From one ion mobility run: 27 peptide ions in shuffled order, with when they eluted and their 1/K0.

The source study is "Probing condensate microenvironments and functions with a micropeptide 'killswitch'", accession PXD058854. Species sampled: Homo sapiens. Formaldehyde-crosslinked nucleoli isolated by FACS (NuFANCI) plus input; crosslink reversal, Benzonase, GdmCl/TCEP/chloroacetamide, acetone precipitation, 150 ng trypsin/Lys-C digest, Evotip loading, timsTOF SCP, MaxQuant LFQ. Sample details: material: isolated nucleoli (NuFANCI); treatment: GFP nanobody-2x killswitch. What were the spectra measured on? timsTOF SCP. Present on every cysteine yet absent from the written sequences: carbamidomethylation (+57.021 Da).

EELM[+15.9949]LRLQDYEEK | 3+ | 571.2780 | 34.2 min | 0.814
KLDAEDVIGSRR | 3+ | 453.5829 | 21.8 min | 0.771
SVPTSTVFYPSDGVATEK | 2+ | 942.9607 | 35.2 min | 1.144
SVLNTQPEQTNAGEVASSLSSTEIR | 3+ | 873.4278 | 39.1 min | 1.083
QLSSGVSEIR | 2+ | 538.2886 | 20.8 min | 0.860
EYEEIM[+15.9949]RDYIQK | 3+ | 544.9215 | 33.5 min | 0.816
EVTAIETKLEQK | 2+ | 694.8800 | 24.0 min | 1.010
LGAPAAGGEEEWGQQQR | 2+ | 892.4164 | 25.0 min | 1.061
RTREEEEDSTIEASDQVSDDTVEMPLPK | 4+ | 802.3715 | 35.1 min | 0.950
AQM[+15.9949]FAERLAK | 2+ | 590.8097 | 18.0 min | 0.913
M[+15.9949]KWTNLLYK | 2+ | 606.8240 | 31.8 min | 0.911
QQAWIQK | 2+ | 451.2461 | 18.2 min | 0.796
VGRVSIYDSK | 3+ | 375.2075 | 17.2 min | 0.696
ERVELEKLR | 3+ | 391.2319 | 18.4 min | 0.712
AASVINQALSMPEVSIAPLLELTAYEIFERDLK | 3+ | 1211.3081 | 64.7 min | 1.219
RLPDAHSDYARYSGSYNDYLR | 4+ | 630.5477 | 29.3 min | 0.916
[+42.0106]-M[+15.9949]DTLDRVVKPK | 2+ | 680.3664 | 25.9 min | 0.995
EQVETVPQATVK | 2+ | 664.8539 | 20.8 min | 0.961
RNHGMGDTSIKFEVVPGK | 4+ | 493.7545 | 27.9 min | 0.806
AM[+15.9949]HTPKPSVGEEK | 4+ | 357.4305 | 11.3 min | 0.681
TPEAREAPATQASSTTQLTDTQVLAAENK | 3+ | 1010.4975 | 30.3 min | 1.081
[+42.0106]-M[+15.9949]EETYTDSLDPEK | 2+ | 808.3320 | 30.2 min | 1.032
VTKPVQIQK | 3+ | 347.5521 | 13.3 min | 0.689
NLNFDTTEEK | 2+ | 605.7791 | 23.3 min | 0.907
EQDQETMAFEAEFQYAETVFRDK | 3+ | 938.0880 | 57.6 min | 1.140
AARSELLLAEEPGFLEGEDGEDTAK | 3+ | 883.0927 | 43.5 min | 0.983
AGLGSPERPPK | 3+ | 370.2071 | 13.9 min | 0.661